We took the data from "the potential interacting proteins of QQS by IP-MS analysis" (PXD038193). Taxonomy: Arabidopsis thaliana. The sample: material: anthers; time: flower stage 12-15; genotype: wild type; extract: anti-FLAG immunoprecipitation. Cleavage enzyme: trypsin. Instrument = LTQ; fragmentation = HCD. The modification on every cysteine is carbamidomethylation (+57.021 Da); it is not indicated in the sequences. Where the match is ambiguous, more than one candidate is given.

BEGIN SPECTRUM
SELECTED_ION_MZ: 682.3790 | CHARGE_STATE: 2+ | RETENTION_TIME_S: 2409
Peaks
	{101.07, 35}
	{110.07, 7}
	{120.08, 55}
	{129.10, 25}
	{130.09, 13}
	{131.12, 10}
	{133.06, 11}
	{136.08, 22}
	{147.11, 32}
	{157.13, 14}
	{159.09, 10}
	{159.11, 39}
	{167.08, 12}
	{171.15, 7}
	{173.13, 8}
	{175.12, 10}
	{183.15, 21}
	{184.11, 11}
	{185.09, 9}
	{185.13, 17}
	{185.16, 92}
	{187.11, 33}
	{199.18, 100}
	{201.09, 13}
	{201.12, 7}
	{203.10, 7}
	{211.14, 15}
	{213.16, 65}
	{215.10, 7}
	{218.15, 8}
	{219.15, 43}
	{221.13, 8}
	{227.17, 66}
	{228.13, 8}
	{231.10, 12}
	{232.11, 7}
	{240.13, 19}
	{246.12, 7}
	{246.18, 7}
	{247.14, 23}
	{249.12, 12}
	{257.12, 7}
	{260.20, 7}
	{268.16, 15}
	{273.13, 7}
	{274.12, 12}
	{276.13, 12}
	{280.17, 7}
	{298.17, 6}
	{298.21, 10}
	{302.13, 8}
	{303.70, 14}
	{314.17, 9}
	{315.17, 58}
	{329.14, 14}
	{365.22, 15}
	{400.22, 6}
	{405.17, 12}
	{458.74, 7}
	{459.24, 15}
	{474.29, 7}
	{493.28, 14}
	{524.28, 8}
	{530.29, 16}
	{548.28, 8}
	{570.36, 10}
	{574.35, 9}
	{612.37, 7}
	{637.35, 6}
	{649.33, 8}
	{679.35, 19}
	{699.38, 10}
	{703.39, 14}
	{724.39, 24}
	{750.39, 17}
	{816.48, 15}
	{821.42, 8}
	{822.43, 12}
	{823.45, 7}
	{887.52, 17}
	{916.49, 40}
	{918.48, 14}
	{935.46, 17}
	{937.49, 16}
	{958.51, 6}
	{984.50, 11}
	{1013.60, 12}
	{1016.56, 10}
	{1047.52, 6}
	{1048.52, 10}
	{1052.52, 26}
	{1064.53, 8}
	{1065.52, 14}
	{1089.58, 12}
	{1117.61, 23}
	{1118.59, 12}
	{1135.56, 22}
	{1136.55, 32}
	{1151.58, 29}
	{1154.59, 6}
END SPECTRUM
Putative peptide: LVVDNVSYDLVK
P(correct): 0.99
Precursor mass error: +2.9 ppm
Share of listed intensity explained: 23%
Cleavages seen: 9 of 11
Observed mass: 1362.743 Da
Order not shown by the fragments: L1-V2, D9-L10
What each peak is: y_1 at 147.11, y_2 at 246.18, y_4 at 474.29, y_5 at 637.35, y_6 at 724.39, y_7 at 823.45, y_8 at 937.49, y_9 at 1052.52, y_10 at 1151.58, b_2 at 213.16, y_1-H2O at 129.10, y_1-NH3 at 130.09, b_5-NH3 at 524.28, a_2 at 185.16, VVD internal at 314.17, VDN internal at 329.14, imm Y at 136.08